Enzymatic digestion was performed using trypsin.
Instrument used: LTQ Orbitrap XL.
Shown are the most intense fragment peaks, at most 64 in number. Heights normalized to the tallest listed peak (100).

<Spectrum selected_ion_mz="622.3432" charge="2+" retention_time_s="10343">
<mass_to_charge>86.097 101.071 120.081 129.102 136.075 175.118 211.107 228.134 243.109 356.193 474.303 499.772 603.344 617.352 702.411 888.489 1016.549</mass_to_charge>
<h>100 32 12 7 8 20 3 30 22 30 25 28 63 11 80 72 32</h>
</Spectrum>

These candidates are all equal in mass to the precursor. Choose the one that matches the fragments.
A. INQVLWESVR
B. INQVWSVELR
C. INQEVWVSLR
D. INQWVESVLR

Answer D: INQWVESVLR. Tally of matched b and y ions: 5 for A, 6 for B, 6 for C and 8 for D.

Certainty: 99%
Matched peaks: imm. L/I (86.097), imm. Q (101.071), y1+ (175.118), b2-NH3+ (211.107), b2+ (228.134), int. NQ (243.109), b3+ (356.193), y4+ (474.303), y8-H2O++ (499.772), y5+ (603.344), y6+ (702.411), y7+ (888.489), y8+ (1016.549)